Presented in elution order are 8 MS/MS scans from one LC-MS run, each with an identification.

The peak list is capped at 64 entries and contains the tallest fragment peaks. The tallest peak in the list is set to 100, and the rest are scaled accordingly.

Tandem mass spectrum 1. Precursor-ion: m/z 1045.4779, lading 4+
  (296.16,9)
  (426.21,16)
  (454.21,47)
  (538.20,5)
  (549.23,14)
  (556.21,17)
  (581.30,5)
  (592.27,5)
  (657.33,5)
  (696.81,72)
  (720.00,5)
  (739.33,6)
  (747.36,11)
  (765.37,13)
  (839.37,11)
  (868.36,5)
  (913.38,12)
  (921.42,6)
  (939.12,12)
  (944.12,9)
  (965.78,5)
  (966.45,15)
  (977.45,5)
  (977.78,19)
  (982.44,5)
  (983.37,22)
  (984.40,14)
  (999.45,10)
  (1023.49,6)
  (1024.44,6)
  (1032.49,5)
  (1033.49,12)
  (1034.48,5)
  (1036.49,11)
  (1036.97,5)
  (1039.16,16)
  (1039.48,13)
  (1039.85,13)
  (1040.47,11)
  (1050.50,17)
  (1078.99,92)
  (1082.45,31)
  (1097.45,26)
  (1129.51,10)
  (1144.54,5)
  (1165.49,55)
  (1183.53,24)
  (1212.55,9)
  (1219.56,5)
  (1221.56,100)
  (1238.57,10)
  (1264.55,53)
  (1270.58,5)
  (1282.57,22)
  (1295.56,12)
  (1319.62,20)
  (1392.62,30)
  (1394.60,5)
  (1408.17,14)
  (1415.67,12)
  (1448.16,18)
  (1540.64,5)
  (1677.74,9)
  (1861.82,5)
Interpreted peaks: 913.38 = y(7), 1097.45 = y(9), 549.23 = y(9)^2, 1295.56 = y(11), 1392.62 = y(12), 696.81 = y(12)^2, 1677.74 = y(15), 839.37 = y(15)^2, 1861.82 = y(17), 1078.99 = y(20)^2, 1129.51 = y(21)^2, 1221.56 = y(23)^2, 1319.62 = y(25)^2, 1448.16 = y(27)^2, 965.78 = y(27)^3, 1032.49 = y(29)^3, 983.37 = y(8)-NH3, 1212.55 = y(23)-H2O^2, 296.16 = internal TPP, 454.21 = internal VPC(cam)P
Likeliest peptide: (ac)-HYTNPSQDVTVPC(cam)PVPSTPPTPSPSTPPTPSPSC(cam)C(cam)HPR
ID confidence: fairly confident
Calculated mass: 4177.8932 Da | From protein: Immunoglobulin heavy constant alpha 1 (IGHA1, P01876)

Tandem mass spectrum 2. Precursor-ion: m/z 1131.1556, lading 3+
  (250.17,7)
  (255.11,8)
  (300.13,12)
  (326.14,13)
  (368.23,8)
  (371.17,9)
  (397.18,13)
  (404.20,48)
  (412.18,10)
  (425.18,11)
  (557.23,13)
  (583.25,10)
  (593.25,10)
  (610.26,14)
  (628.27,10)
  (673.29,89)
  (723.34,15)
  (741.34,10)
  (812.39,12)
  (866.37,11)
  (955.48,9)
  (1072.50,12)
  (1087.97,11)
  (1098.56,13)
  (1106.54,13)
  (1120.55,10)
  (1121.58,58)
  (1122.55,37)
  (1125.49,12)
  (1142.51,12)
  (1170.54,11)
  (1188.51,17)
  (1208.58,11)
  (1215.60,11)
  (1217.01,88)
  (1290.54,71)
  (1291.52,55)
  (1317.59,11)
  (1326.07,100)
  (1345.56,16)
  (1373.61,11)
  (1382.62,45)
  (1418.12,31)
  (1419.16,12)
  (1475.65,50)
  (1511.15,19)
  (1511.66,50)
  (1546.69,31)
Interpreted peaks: 404.20 = y(3), 673.29 = y(6), 1345.56 = y(13), 866.37 = y(16)^2, 1087.97 = y(19)^2, 1188.51 = y(21)^2, 1217.01 = y(22)^2, 1290.54 = y(23)^2, 1326.07 = y(24)^2, 1382.62 = y(25)^2, 1418.12 = y(26)^2, 1475.65 = y(27)^2, 1511.15 = y(28)^2, 1546.69 = y(29)^2, 300.13 = b(4), 371.17 = b(5), 557.23 = b(7), 628.27 = b(8), 741.34 = b(9), 812.39 = b(10), 1072.50 = b(21)^2, 1373.61 = y(25)-H2O^2, 425.18 = b(6)-NH3, 610.26 = b(8)-H2O, 723.34 = b(9)-H2O, 1125.49 = parent-NH3^3, 1511.66 = y(28)^2 iso1
Likeliest peptide: GGGQAAN(deam)ALAFGNSWQEETRPGC(cam)GATEPGDC(cam)PK
ID confidence: fairly confident
Calculated mass: 3390.4630 Da | From protein: IgGFc-binding protein (FCGBP, Q9Y6R7)

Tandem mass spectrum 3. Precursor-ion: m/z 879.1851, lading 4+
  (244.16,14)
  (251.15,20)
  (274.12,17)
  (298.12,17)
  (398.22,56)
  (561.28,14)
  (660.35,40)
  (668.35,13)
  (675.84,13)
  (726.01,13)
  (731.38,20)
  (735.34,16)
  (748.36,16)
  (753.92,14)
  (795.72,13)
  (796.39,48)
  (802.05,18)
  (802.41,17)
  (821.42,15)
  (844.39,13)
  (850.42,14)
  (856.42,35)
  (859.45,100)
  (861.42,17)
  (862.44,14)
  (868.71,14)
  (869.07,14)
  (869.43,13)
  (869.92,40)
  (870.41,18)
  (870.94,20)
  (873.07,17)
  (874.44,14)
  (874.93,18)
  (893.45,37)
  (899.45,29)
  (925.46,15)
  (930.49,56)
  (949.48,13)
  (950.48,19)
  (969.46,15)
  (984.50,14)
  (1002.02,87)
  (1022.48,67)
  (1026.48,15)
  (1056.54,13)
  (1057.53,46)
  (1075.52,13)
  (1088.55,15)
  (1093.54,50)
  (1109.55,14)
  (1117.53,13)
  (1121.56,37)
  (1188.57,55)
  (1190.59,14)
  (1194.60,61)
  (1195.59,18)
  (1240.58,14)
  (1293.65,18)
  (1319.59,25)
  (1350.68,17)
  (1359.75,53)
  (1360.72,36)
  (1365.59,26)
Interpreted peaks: 561.28 = y(5), 660.35 = y(6), 731.38 = y(7), 802.41 = y(8), 859.45 = y(9), 930.49 = y(10), 1093.54 = y(11), 1194.60 = y(12), 1293.65 = y(13), 1002.02 = y(19)^2, 668.35 = y(19)^3, 1075.52 = y(11)-H2O, 1057.53 = y(20)-NH3^2, 298.12 = b(2)-H2O, 893.45 = b(8)-H2O, 1022.48 = b(9)-H2O, 1121.56 = b(10)-H2O, 874.93 = parent-NH3^4, 251.15 = internal LH
Likeliest peptide: (ac)-WSGPLSLQEVDEQPQHPLHVTYAGAAVDELGK
ID confidence: fairly confident
Calculated mass: 3512.7212 Da | From protein: Phosphatidylethanolamine-binding protein 1 (PEBP1, P30086)

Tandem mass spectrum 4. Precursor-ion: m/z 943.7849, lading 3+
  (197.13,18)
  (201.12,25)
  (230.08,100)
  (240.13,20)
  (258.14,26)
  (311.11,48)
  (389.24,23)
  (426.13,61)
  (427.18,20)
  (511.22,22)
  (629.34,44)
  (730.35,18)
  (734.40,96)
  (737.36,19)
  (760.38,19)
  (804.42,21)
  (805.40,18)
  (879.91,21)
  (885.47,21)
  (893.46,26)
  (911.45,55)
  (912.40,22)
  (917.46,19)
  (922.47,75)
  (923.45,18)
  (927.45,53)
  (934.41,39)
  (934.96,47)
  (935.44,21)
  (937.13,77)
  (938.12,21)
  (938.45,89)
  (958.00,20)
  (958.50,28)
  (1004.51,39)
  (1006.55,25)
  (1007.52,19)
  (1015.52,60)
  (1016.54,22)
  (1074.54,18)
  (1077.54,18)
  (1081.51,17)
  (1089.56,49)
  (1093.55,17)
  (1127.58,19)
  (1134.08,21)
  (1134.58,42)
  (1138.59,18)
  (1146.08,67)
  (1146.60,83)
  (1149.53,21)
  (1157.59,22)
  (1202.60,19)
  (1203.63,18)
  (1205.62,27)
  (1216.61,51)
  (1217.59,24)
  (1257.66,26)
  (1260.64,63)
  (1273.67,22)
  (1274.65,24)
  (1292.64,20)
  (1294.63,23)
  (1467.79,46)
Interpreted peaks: 389.24 = y(3), 893.46 = y(7), 1006.55 = y(8), 1257.66 = y(11), 629.34 = y(11)^2, 1467.79 = y(13), 734.40 = y(13)^2, 958.00 = y(17)^2, 1015.52 = y(18)^2, 1146.08 = y(20)^2, 1202.60 = y(21)^2, 311.11 = b(2), 426.13 = b(3), 912.40 = b(16)^2, 258.14 = y(2)-H2O, 938.12 = parent-NH3^3, 958.50 = y(17)^2 iso1
Likeliest peptide: YM(ox)DINFDFKGDPIGGHINNYLLEK
ID confidence: fairly confident
Calculated mass: 2828.3480 Da | From protein: Unconventional myosin-Id (MYO1D, O94832)

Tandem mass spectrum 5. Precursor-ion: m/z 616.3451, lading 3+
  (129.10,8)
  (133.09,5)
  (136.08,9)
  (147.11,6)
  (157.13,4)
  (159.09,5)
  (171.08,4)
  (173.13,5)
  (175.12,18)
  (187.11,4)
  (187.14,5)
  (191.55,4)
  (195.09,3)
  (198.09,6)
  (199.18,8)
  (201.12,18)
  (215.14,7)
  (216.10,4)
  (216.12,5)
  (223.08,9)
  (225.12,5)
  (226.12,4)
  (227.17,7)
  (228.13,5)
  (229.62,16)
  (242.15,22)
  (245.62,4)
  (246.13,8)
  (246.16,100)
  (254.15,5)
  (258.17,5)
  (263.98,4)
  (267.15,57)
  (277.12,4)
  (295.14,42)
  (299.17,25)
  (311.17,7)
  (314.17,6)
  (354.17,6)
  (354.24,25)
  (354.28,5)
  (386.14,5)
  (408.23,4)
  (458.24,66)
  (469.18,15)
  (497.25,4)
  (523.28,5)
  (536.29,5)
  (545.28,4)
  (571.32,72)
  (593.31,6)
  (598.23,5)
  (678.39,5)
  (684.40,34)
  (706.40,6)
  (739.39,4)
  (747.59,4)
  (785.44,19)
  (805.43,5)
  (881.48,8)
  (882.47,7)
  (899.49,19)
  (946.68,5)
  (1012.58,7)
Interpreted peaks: 175.12 = y(1), 246.16 = y(2), 458.24 = y(4), 229.62 = y(4)^2, 571.32 = y(5), 684.40 = y(6), 785.44 = y(7), 899.49 = y(8), 1012.58 = y(9), 295.14 = b(2), 408.23 = b(3), 536.29 = b(4), 593.31 = b(5), 706.40 = b(6), 881.48 = y(8)-H2O, 882.47 = y(8)-NH3, 267.15 = a(2), 187.14 = internal TI-CO, 198.09 = internal NT-H2O, 199.18 = internal IL-CO, 215.14 = internal TI, 216.10 = internal NT, 227.17 = internal IL, 228.13 = internal LN, 242.15 = internal LQ, 299.17 = internal LQG
Likeliest peptide: FFLQGIQLNTILPDAR at M+1
ID confidence: fairly confident
Calculated mass: 1845.0149 Da | From protein: Lysosome-associated membrane glycoprotein 1 (LAMP1, P11279)

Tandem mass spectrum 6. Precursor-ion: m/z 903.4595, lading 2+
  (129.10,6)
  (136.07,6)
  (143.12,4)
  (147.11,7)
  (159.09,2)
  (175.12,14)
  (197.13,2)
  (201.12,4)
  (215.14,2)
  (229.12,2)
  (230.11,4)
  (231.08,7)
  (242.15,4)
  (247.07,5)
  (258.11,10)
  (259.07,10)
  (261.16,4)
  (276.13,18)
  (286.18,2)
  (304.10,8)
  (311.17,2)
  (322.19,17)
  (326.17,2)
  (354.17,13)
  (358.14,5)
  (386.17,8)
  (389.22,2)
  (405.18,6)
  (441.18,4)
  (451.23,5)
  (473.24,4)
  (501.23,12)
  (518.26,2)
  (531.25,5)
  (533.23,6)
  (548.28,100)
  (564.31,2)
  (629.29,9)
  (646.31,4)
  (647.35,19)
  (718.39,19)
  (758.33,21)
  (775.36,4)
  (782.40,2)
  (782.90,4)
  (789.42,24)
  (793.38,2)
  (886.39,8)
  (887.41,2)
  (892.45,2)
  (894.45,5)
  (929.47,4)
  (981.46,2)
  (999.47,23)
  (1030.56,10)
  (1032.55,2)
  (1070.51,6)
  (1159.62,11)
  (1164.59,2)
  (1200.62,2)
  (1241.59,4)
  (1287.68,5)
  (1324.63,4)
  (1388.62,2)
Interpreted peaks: 175.12 = y(1), 322.19 = y(2), 451.23 = y(3), 548.28 = y(4), 647.35 = y(5), 718.39 = y(6), 789.42 = y(7), 1030.56 = y(9), 1159.62 = y(10), 1287.68 = y(11), 258.11 = b(2), 518.26 = b(4), 646.31 = b(5), 775.36 = b(6), 531.25 = y(4)-NH3, 354.17 = b(3)-NH3, 501.23 = b(4)-NH3, 629.29 = b(5)-NH3, 758.33 = b(6)-NH3, 886.39 = b(7)-NH3, 999.47 = b(8)-NH3, 1070.51 = b(9)-NH3, 230.11 = a(2), 894.45 = parent-NH3^2, 197.13 = internal VP, 242.15 = internal QL, 261.16 = internal IF, 276.13 = internal FQ, 326.17 = internal VPE, 386.17 = internal QEQ, 405.18 = internal FQE, 473.24 = internal VPEF, 533.23 = internal FQEQ
Likeliest peptide: QEIFQEQLAAVPEFR at M+1
ID confidence: fairly confident
Calculated mass: 1803.9155 Da | From protein: Coatomer subunit gamma-1 (COPG1, Q9Y678)

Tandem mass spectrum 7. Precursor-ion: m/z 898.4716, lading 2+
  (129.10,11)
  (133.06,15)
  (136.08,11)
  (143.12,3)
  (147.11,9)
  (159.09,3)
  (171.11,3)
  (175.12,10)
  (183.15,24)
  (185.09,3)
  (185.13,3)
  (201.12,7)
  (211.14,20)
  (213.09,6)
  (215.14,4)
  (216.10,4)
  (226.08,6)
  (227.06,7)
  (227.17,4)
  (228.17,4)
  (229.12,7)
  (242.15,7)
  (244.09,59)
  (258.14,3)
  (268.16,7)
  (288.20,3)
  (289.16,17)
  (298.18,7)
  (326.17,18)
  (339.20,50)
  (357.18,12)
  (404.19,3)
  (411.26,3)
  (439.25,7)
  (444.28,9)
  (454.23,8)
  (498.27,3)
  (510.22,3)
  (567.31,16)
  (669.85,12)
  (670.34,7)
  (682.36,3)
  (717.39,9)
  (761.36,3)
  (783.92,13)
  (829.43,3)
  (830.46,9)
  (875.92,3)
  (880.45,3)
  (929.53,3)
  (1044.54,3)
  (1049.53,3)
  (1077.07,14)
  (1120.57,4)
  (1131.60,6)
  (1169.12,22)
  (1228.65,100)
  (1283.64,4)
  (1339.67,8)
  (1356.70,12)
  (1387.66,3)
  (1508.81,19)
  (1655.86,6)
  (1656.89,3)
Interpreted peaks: 175.12 = y(1), 289.16 = y(2), 404.19 = y(3), 717.39 = y(6), 929.53 = y(8), 1131.60 = y(10), 1228.65 = y(11), 1356.70 = y(12), 783.92 = y(14)^2, 229.12 = b(2), 326.17 = b(3), 439.25 = b(4), 567.31 = b(5), 1339.67 = y(12)-NH3, 669.85 = y(12)-H2O^2, 670.34 = y(12)-NH3^2, 201.12 = a(2), 298.18 = a(3), 411.26 = a(4), 339.20 = internal PIQ, 454.23 = internal DPIQ
Likeliest peptide: LDPIQPSDVLSLLDNR at M+1
ID confidence: fairly confident
Calculated mass: 1793.9523 Da | From protein: Sulfhydryl oxidase 2 (QSOX2, Q6ZRP7)

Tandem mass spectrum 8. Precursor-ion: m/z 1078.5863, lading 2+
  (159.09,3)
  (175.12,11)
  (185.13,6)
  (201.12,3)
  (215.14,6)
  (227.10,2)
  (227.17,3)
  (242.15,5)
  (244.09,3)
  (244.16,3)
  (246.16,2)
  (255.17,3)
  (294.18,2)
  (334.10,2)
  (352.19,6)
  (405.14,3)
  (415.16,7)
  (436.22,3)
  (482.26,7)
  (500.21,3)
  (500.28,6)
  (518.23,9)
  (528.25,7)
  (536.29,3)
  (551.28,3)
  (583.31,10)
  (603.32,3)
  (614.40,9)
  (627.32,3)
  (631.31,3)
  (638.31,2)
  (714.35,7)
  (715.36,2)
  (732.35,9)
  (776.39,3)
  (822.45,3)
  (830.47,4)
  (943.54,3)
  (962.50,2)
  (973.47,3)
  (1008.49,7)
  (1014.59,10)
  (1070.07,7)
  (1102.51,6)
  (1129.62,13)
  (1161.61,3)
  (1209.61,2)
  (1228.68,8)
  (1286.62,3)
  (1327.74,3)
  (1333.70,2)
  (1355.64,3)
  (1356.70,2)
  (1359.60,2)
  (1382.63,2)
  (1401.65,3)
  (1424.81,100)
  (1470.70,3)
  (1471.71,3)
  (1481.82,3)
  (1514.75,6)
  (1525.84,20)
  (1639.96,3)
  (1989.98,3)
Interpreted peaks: 175.12 = y(1), 246.16 = y(2), 614.40 = y(6), 830.47 = y(8), 1014.59 = y(10), 1129.62 = y(11), 1228.68 = y(12), 1327.74 = y(13), 1424.81 = y(14), 1525.84 = y(15), 185.13 = b(2), 518.23 = b(5), 631.31 = b(6), 732.35 = b(7), 500.21 = b(5)-H2O, 714.35 = b(7)-H2O, 603.32 = a(6), 1070.07 = parent-NH3^2, 215.14 = internal LT, 227.17 = internal LL, 334.10 = internal MSD, 405.14 = internal AMSD, 482.26 = internal PVVDA
Likeliest peptide: LAMSDLTPVVDAITDALLAAR
ID confidence: confident
Calculated mass: 2155.1559 Da | From protein: 11-beta-hydroxysteroid dehydrogenase type 2 (HSD11B2, P80365)

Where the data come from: Sampled organism(s): Homo sapiens. The sample: material: colon mucosal biopsy (sigmoid colon); clinical group: healthy; treatment: formalin-fixed paraffin-embedded; time: 30 min at room temperature before stabilization; method: label-free nanoLC-MS/MS, Q Exactive Plus, positive HCD. The digest was prepared with trypsin. Fragmentation: HCD.